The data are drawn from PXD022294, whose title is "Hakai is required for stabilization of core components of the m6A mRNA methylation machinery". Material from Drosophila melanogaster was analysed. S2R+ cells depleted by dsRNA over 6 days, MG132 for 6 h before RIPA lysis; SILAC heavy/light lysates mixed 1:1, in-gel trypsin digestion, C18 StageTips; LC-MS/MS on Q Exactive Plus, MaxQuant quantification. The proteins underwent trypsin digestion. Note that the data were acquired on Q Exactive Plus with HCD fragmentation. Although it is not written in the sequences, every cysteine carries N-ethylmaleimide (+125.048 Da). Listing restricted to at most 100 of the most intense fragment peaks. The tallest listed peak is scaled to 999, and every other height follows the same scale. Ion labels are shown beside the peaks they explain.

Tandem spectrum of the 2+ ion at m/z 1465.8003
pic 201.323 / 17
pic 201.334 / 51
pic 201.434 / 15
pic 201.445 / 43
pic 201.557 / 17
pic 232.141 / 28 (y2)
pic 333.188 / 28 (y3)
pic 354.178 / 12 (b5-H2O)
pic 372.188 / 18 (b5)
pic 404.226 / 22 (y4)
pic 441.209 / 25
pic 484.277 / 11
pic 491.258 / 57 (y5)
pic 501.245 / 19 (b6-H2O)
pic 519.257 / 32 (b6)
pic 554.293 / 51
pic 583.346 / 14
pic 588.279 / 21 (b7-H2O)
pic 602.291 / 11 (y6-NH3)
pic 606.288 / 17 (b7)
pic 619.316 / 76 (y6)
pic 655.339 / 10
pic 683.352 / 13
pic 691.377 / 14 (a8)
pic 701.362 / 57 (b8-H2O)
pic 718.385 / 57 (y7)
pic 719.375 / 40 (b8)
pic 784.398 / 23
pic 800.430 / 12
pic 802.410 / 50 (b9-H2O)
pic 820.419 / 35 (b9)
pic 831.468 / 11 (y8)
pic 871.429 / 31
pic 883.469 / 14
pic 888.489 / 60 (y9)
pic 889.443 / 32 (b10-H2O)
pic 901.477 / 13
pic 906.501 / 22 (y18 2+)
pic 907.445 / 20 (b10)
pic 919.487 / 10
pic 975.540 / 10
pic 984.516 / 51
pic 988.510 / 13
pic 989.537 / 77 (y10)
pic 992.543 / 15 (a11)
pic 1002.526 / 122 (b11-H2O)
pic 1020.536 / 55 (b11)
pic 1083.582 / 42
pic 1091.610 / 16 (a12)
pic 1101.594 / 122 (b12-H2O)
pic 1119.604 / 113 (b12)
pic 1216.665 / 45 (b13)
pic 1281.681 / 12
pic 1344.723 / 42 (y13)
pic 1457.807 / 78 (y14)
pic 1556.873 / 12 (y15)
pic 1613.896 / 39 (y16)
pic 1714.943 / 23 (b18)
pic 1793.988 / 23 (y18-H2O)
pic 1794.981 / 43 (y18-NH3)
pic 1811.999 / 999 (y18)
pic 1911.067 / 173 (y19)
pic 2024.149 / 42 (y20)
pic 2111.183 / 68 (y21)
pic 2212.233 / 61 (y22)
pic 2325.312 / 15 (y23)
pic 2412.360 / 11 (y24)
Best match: SGGGLFSLTSLVPTGVLQNITGIVQSATGR
Est. probability: 0.99
Alternatives: -
Formula: C128H216N36O42 | Calculated mass: 2929.5873 Da | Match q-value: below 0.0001 | Organism: Drosophila melanogaster